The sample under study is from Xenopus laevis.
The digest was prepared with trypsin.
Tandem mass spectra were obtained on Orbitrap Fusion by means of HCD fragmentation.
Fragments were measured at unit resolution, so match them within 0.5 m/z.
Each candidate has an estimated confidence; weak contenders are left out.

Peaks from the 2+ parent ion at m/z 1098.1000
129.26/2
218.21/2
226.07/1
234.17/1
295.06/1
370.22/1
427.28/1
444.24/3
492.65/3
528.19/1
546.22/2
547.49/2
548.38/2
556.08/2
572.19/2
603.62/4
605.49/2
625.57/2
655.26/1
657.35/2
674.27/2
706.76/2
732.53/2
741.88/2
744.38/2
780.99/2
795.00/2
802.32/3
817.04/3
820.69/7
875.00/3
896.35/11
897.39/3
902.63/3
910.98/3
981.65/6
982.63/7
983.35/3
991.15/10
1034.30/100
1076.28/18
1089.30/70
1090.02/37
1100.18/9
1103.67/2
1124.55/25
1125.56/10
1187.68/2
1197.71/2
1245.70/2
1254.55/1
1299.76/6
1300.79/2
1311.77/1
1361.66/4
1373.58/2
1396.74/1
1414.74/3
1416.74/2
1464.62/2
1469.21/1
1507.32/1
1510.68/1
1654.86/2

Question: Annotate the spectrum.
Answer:
m/z 234.17: y2+ +SK
m/z 546.22: y6+
m/z 802.32: y9+ +AGQ
m/z 1299.76: y13+
m/z 1414.74: y14+ +D
m/z 991.15: y19++
m/z 896.35: b8+
m/z 1124.55: b10+ +LD
m/z 875.00: b16++
m/z 1396.74: y14-H2O+
m/z 1089.30: parent-H2O++
m/z 1090.02: parent-NH3++
m/z 1125.56: b10+ isotope
m/z 1300.79: y13+ isotope

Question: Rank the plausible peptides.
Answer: LTPQGQRDLDRIAGQVAAASK (confidence 99%)

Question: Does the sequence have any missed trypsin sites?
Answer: The enzyme failed to cut after R7 and R11, giving a count of 2.

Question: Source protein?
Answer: Small ribosomal subunit protein eS19 (XELAEV_18003966mg, A0AA97PYN5), residues 168 to 188 (not unique: other genes encoding it, 1).

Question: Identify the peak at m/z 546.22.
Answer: Peak m/z 546.22 -> y6+: the last 6 residues (VAAASK), charge 1+.